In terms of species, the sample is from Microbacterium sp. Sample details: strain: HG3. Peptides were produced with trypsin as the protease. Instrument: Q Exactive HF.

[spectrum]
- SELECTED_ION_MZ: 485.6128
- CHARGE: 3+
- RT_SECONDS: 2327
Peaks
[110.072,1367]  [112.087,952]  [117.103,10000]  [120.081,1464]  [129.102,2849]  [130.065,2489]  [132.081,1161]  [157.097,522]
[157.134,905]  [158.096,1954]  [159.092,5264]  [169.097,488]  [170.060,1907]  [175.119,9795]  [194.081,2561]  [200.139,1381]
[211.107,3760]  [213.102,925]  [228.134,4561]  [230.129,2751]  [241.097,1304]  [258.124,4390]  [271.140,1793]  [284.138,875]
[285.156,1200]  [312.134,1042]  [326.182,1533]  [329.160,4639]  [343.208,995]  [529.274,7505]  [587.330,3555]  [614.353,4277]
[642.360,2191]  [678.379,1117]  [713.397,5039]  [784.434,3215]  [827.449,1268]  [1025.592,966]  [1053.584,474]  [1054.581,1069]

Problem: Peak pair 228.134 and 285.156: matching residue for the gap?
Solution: The step is 57.022; glycine (G) has residue mass 57.021 and matches it.

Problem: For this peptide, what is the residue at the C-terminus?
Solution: R (arginine).

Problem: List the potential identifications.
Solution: VQGVNLTRPFPAR 99%

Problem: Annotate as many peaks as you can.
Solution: 175.12 y1, 228.13 b2, 614.35 y11²⁺, 211.11 b2-NH3, 587.33 y5, 271.14 internal GVN, 326.18 y3-NH3, 120.08 immonium F, 200.14 a2, 827.45 y7-NH3, 285.16 b3, 678.38 y12²⁺, 1054.58 y9-NH3, 343.21 y3, 112.09 immonium R-NH3
Looks chimeric with: WAALPAADR (2+), giving 258.12 b2, 329.16 b3, 529.27 y5, 642.36 y6, 713.40 y7, 784.43 y8